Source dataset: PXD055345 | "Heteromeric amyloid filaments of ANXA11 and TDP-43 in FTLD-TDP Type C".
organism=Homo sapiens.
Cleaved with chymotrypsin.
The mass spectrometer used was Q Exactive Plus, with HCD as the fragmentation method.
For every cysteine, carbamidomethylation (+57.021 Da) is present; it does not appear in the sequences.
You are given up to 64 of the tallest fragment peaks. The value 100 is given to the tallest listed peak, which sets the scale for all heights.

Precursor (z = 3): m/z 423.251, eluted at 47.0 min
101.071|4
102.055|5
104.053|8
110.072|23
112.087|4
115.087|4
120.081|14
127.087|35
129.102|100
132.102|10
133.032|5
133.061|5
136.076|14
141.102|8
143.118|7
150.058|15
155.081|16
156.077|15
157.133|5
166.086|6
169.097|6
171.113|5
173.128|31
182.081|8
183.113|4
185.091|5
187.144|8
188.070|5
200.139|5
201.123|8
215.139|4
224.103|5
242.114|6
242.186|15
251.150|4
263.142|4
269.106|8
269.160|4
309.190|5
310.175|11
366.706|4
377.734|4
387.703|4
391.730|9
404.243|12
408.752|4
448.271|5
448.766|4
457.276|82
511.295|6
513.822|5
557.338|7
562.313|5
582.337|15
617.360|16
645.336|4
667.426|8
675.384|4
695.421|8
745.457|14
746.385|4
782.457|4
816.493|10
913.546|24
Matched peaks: imm(E) at 102.055 | imm(R-NH3) at 112.087 | a2 at 127.087 | y1 at 132.102 | b2 at 155.081 | b3-H2O at 224.103 | b3 at 242.114 | y11+++ at 404.243 | y7++ at 408.752 | y8-H2O++ at 448.271 | y8-NH3++ at 448.766 | y8++ at 457.276 | y9++ at 513.822 | y10++ at 557.338 | y5 at 617.360 | y6 at 745.457 | y7 at 816.493 | y8 at 913.546
Peptide call: GPSIPAKTREVL, probability 99%
Modifications: none; Intensity explained: 37%; Cleavages seen: 8 of 11; From protein: ATP synthase mitochondrial F1 complex assembly factor 2 (ATPAF2, Q8N5M1); Observed mass: 1266.731 Da; Cleavage: one end was not made by the enzyme